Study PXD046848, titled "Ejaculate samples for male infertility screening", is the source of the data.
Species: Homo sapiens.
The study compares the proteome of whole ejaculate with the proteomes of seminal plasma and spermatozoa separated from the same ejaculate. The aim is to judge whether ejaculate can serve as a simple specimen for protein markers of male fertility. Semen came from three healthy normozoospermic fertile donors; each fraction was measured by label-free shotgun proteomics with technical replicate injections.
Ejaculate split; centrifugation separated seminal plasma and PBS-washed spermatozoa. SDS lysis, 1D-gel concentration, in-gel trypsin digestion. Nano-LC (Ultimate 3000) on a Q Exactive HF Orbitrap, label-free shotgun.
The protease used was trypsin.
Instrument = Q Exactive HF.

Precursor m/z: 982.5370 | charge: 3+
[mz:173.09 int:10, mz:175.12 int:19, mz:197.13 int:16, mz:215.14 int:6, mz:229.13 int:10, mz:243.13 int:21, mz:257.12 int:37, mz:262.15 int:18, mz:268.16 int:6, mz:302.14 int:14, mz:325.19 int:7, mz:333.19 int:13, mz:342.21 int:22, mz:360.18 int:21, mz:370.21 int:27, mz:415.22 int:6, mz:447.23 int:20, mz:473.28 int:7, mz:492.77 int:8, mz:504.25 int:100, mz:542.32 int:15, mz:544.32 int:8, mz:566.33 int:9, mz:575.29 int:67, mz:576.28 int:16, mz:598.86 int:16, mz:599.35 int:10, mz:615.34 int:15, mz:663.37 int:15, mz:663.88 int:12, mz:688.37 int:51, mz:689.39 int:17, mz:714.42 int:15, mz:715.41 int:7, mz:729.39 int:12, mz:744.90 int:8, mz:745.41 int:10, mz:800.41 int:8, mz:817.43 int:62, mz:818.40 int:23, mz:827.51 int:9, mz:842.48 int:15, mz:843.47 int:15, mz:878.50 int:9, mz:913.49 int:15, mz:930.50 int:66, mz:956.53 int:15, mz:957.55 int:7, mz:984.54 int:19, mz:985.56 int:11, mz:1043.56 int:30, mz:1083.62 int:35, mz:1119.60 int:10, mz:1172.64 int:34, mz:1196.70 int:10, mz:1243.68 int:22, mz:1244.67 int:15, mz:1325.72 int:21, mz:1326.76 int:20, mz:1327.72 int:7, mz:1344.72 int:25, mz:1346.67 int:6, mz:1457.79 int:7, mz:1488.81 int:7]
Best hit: IGAGAPVYLAAVLEYLTAEILELAGNASR [0.99]
Modified residues: none | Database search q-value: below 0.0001 | Organism: Homo sapiens
Peak identities:
mz,ion
173.09,internal-TA
175.12,y1
197.13,internal-PV
215.14,internal-LT
257.12,internal-GAGA
262.15,y2
268.16,internal-APV
302.14,internal-TAE
325.19,internal-GAPV
333.19,y3
370.21,b5
415.22,internal-LTAE
447.23,y4
504.25,y5
566.33,b7
575.29,y6
688.37,y7
729.39,b8
817.43,y8
842.48,b9
843.47,b9 iso1
930.50,y9
984.54,b11
1043.56,y10
1083.62,b12
1172.64,y11
1196.70,b13
1243.68,y12
1325.72,b14
1344.72,y13
1457.79,y14
1488.81,b15